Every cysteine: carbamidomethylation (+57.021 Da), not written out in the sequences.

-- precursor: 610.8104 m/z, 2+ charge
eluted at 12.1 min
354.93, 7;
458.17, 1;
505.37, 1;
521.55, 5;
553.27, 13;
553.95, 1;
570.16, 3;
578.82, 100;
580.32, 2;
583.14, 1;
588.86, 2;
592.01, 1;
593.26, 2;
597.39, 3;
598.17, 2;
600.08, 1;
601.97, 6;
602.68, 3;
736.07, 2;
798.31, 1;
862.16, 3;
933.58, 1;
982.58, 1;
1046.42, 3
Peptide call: DVNRTM[Oxidation]EALR, fairly confident, 90%
Explained intensity: 15%
Backbone bonds with an ion: 3 of 9
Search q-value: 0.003
From protein: Putative dehydrogenase (C8U37_11045, A0A2T5IJY0)
Protein's organism: Trichococcus patagoniensis
Neutral mass: 1219.606 Da
Residues the ladder does not order: V2-E7, A8-L9
Peak labels: 553.27 (y9²⁺), 862.16 (b7), 1046.42 (b9), 601.97 (precursor-H2O²⁺)

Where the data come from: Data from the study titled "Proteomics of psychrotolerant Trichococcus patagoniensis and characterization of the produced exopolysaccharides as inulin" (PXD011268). Source organism: Trichococcus patagoniensis. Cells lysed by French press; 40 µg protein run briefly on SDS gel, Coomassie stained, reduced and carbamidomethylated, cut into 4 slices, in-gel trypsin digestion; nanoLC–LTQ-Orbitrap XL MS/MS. Experimental condition: strain: DSM 18806T; material: cells; treatment: growth at 0 °C; extract: French press lysate, in-gel tryptic digest; fraction: gel slice c. The digestion used trypsin. Spectra were acquired by CID fragmentation. Low-resolution MS/MS; allow 0.5 m/z on fragment masses.